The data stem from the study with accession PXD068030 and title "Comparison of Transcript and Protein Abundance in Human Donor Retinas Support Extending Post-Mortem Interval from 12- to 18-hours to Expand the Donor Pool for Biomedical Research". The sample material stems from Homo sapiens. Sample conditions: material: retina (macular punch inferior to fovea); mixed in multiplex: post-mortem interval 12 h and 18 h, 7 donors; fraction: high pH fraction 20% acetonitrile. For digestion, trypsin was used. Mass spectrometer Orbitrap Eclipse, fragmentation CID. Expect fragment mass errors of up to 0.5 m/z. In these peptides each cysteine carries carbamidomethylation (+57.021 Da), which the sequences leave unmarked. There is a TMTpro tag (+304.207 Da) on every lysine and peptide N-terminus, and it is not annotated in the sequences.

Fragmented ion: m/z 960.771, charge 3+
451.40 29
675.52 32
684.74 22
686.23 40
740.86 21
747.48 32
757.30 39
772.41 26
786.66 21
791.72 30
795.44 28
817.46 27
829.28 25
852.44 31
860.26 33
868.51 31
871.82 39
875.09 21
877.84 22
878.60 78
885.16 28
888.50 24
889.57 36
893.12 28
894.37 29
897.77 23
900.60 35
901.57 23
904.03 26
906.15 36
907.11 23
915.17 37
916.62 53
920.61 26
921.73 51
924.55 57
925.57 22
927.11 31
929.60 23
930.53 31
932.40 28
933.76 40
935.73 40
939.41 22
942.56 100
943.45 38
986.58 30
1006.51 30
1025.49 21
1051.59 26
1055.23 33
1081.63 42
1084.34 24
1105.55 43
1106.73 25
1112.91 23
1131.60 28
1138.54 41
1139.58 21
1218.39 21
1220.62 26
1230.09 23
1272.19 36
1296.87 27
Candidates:
* DVLDCVVDEMDFSSM[+15.9949]DLDDALR (prob. 90%)
Cleavages seen: 7 of 21; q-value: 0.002; Source protein: IQ motif and SEC7 domain-containing protein 2 (IQSEC2, Q5JU85); Species: Homo sapiens; Stretches of unproven order: D1-D4, C5-V6, E9-F12, S14-M15, D16-R22
Peak labels: {"b4": 747.48, "y7": 817.46, "b12++": 871.82, "y15++": 888.50, "b6": 1006.51, "y9": 1051.59, "b7": 1105.55, "b7 iso1": 1106.73, "y10": 1138.54, "y10 iso1": 1139.58, "b8": 1220.62}